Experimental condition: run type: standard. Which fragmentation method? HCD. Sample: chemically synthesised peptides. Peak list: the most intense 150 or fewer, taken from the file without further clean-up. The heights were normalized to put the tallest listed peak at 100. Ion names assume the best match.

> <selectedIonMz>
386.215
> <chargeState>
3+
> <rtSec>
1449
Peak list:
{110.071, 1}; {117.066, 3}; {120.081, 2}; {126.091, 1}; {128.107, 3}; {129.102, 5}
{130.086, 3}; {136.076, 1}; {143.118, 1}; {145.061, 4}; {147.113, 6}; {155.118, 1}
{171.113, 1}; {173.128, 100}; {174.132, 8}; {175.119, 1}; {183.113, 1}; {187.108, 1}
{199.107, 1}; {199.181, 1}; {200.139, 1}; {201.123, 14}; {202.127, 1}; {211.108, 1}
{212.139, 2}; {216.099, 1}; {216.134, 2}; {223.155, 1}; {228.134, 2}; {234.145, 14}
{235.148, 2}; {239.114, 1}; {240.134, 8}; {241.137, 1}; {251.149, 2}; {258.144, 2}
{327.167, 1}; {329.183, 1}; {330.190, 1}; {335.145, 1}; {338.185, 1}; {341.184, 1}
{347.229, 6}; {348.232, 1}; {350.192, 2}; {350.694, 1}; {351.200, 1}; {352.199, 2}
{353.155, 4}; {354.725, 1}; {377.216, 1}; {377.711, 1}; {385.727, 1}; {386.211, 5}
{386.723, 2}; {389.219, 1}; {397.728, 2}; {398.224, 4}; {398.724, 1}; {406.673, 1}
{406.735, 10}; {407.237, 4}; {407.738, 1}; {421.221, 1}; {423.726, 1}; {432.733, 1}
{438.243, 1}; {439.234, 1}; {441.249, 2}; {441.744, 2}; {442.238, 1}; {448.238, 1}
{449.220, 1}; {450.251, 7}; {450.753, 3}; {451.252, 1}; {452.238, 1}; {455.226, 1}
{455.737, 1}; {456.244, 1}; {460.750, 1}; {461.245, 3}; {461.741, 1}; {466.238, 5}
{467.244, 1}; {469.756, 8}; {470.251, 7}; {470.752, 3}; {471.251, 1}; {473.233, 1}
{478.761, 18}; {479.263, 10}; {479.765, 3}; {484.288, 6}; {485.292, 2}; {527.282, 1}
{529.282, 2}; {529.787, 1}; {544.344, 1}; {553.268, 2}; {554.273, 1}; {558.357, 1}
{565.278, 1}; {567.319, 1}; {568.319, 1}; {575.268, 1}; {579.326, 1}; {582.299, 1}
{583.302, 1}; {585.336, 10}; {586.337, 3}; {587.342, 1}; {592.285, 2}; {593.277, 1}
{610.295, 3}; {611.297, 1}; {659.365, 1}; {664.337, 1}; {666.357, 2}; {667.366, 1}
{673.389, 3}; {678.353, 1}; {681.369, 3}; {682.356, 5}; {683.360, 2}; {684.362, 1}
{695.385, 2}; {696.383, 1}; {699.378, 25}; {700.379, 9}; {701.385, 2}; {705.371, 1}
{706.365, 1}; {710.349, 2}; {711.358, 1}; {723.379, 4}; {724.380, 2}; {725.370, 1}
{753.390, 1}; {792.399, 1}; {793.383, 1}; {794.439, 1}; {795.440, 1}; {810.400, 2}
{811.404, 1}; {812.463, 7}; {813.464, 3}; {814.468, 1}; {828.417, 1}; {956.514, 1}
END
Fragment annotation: y_1+ 147.113, y_2+ 234.145, y_3+ 347.229, y_4+ 484.288, y_5+ 585.336, y_6+ 699.378, y_6++ 350.192, y_7+ 812.463, y_7++ 406.735, y_8++ 450.251, y_9+ 956.514, y_9++ 478.761, b_2+ 201.123, b_3+ 258.144, y_1-H2O+ 129.102, y_1-NH3+ 130.086, y_2-H2O+ 216.134, y_6-H2O+ 681.369, y_6-NH3+ 682.356, y_6-H2O++ 341.184, y_7-NH3+ 795.440, y_7-H2O++ 397.728, y_7-NH3++ 398.224, y_8-H2O++ 441.249, y_9-H2O++ 469.756, y_9-NH3++ 470.251, b_2-H2O+ 183.113, b_3-H2O+ 240.134, b_4-H2O+ 327.167, b_8-H2O+ 792.399, b_8-NH3+ 793.383, a_2+ 173.128, int GS-CO 117.066, int LG-CO 143.118, int GS 145.061, int LG 171.113, int LN-CO 200.139, int NT 216.099, int HI-CO 223.155, int LN 228.134, int TH 239.114, int HI 251.149, int LNT 329.183, int NTH-H2O 335.145, int HIS 338.185, int THI 352.199, int NTH 353.155, int LNTH 466.238, H immonium 110.071, a_2+ M+1 174.132, b_2+ M+1 202.127, y_2+ M+1 235.148, b_3-H2O+ M+1 241.137, y_3+ M+1 348.232, y_6++ M+1 350.694, y_7-NH3++ M+1 398.724, y_7++ M+1 407.237, y_7++ M+2 407.738, y_8++ M+1 450.753, y_8++ M+2 451.252, int LNTH M+1 467.244, y_9-NH3++ M+1 470.752, y_9-NH3++ M+2 471.251, y_9++ M+1 479.263, y_9++ M+2 479.765, y_4+ M+1 485.292, y_5+ M+1 586.337, y_5+ M+2 587.342, y_6-NH3+ M+1 683.360, y_6-NH3+ M+2 684.362, y_6+ M+1 700.379, y_6+ M+2 701.385, y_7+ M+1 813.464, y_7+ M+2 814.468
Match: SLGSLNTHISK (confidence 99%)
PTMs: none | Explained intensity: 81% | Stretches of unproven order: S1-L2